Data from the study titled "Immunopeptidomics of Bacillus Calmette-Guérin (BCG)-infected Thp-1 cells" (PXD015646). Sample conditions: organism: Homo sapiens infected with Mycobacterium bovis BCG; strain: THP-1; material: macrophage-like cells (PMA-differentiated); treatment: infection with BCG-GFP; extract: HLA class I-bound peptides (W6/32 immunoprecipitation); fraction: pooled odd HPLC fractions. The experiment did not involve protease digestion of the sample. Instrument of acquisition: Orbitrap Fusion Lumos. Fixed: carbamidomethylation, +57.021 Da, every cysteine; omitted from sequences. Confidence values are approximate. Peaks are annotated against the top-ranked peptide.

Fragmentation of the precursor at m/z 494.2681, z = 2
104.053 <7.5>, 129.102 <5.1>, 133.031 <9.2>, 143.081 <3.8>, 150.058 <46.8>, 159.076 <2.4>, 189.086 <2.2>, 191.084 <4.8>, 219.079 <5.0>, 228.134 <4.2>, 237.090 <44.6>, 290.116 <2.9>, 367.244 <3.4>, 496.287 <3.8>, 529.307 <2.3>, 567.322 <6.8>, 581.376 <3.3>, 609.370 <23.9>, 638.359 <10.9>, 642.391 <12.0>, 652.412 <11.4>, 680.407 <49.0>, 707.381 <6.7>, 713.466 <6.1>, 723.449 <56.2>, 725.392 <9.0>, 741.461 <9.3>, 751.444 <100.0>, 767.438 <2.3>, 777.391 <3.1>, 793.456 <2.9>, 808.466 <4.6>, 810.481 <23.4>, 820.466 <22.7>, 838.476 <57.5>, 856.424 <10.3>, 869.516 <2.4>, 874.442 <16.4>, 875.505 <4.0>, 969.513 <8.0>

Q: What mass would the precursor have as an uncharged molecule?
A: The value is 986.522 Da, the product of (m/z − 1.00728) and 2.

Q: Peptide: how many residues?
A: It has 9 residues.

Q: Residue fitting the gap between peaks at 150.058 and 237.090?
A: The residue mass of serine (S) is 87.032, which matches the gap of 87.032.

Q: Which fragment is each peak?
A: y1 +M = 150.058 | y2 +S = 237.090 | y7 = 777.391 | y8 +P = 874.442 | b3 +LPR = 367.244 | b5 +IE = 609.370 | b6 +A = 680.407 | b7 +A = 751.444 | b8 +S = 838.476 | y2-H2O = 219.079 | y3-H2O = 290.116 | y8-H2O = 856.424 | b8-H2O = 820.466 | a5 = 581.376 | a6 = 652.412 | a7 = 723.449 | a8 = 810.481 | int(AA) = 143.081 | int(AS) = 159.076 | int(PRIE) = 496.287 | int(PRIEA) = 567.322 | int(PRIEAA) = 638.359 | imm(M) = 104.053

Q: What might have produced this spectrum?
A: LPRIEAASM [confident]

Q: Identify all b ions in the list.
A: b3, b5, b6, b7 and b8.